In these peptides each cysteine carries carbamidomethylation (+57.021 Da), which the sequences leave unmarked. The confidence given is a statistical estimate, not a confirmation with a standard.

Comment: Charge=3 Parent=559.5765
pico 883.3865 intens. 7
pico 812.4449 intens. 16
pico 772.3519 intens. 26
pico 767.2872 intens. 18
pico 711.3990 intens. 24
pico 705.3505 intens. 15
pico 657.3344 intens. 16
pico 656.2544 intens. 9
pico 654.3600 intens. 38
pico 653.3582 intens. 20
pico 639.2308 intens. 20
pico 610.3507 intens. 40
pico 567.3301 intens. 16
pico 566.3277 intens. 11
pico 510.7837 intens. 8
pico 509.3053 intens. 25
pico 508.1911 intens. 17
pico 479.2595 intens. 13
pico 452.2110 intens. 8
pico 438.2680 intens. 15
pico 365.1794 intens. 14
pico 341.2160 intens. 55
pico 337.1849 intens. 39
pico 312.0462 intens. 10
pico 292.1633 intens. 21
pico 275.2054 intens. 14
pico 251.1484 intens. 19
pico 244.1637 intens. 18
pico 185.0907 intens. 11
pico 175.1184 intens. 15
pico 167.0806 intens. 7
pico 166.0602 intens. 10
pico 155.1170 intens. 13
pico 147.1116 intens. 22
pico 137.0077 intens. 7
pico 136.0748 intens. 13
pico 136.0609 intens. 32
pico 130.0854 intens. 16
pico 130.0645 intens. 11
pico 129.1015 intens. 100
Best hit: S[+79.9663]WHDMQTTTAYKK
P(correct): 99%
Modifications: phosphorylation on S1
Monoisotopic mass: 1675.7066 Da
Share of listed intensity explained: 42%
Bonds covered: 7 of 12
Observed mass: 1675.708 Da
Residues the ladder does not order: S1-Q6
Peak annotations:
pico 883.3865 intens. 7 n/a
pico 812.4449 intens. 16 y7
pico 772.3519 intens. 26 n/a
pico 767.2872 intens. 18 b6-98
pico 711.3990 intens. 24 y6
pico 705.3505 intens. 15 n/a
pico 657.3344 intens. 16 n/a
pico 656.2544 intens. 9 n/a
pico 654.3600 intens. 38 n/a
pico 653.3582 intens. 20 n/a
pico 639.2308 intens. 20 b5-98
pico 610.3507 intens. 40 y5
pico 567.3301 intens. 16 n/a
pico 566.3277 intens. 11 n/a
pico 510.7837 intens. 8 n/a
pico 509.3053 intens. 25 y4
pico 508.1911 intens. 17 b4-98
pico 479.2595 intens. 13 n/a
pico 452.2110 intens. 8 n/a
pico 438.2680 intens. 15 y3
pico 365.1794 intens. 14 n/a
pico 341.2160 intens. 55 n/a
pico 337.1849 intens. 39 n/a
pico 312.0462 intens. 10 n/a
pico 292.1633 intens. 21 n/a
pico 275.2054 intens. 14 y2
pico 251.1484 intens. 19 n/a
pico 244.1637 intens. 18 n/a
pico 185.0907 intens. 11 n/a
pico 175.1184 intens. 15 n/a
pico 167.0806 intens. 7 n/a
pico 166.0602 intens. 10 n/a
pico 155.1170 intens. 13 n/a
pico 147.1116 intens. 22 y1
pico 137.0077 intens. 7 n/a
pico 136.0748 intens. 13 imm(Y)
pico 136.0609 intens. 32 n/a
pico 130.0854 intens. 16 y1-17
pico 130.0645 intens. 11 n/a
pico 129.1015 intens. 100 y1-18

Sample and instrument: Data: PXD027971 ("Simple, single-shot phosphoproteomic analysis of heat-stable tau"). Species listed for the study: Macaca mulatta and Rattus norvegicus. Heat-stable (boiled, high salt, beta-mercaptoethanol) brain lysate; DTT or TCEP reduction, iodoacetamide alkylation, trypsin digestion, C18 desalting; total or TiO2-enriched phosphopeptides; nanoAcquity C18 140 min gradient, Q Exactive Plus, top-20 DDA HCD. Proteins were digested with trypsin.